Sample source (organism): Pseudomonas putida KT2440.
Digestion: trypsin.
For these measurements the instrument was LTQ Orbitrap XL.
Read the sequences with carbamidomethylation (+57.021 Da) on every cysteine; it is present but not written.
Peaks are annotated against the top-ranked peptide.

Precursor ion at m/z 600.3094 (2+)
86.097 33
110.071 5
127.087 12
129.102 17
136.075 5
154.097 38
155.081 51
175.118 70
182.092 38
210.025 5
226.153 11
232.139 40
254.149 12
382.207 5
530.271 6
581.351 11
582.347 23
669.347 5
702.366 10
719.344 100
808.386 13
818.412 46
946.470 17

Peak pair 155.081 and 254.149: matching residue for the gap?
gap=99.068; residue=valine (V); residue mass=99.068

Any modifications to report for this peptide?
The answer is no.

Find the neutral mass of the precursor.
The neutral mass is 1198.604 Da, from (m/z − 1.00728) × 2.

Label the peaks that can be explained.
175.118 (y1 +R), 232.139 (y2 +G), 719.344 (y7), 818.412 (y8 +V), 946.470 (y9 +Q), 155.081 (b2 +GP), 254.149 (b3 +V), 382.207 (b4 +Q), 127.087 (a2), 226.153 (a3)

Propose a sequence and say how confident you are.
GPVQVGFAPDGR (prob. 99%)

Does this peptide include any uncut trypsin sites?
Count: 0.

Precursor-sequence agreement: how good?
Calculated m/z: 600.3120; error: -4.4 ppm.